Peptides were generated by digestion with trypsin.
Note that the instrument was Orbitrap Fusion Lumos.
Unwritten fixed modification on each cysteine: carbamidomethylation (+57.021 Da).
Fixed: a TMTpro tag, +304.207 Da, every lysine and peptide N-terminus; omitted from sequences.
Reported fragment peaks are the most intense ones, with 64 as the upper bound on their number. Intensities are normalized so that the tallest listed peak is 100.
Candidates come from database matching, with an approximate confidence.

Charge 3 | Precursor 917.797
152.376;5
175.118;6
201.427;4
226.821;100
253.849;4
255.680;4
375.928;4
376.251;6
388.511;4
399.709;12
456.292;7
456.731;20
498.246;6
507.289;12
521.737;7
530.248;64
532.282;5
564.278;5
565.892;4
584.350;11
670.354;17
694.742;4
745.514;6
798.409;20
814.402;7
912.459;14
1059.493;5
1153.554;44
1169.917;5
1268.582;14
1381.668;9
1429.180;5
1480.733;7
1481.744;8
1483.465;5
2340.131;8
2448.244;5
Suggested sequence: AMYQNM[+15.9949]LVVIDPNQDDQPALR (0.99)
Theoretical neutral mass: 2750.3692 Da; Share of listed intensity explained: 40%; Cleavages seen: 14 of 20; Neutral mass: 2750.369 Da; Order taken from the database: L7-V8, P12-Q14, P18-L20
Identified fragments:
152.376;5 unknown
175.118;6 y1
201.427;4 unknown
226.821;100 unknown
253.849;4 unknown
255.680;4 unknown
375.928;4 unknown
376.251;6 b1
388.511;4 unknown
399.709;12 unknown
456.292;7 y4
456.731;20 unknown
498.246;6 unknown
507.289;12 b2
521.737;7 unknown
530.248;64 unknown
532.282;5 unknown
564.278;5 unknown
565.892;4 unknown
584.350;11 y5
670.354;17 b3
694.742;4 unknown
745.514;6 unknown
798.409;20 b4
814.402;7 y7
912.459;14 b5
1059.493;5 b6
1153.554;44 y10
1169.917;5 unknown
1268.582;14 y11
1381.668;9 y12
1429.180;5 unknown
1480.733;7 y13
1481.744;8 y13 isotope
1483.465;5 unknown
2340.131;8 unknown
2448.244;5 unknown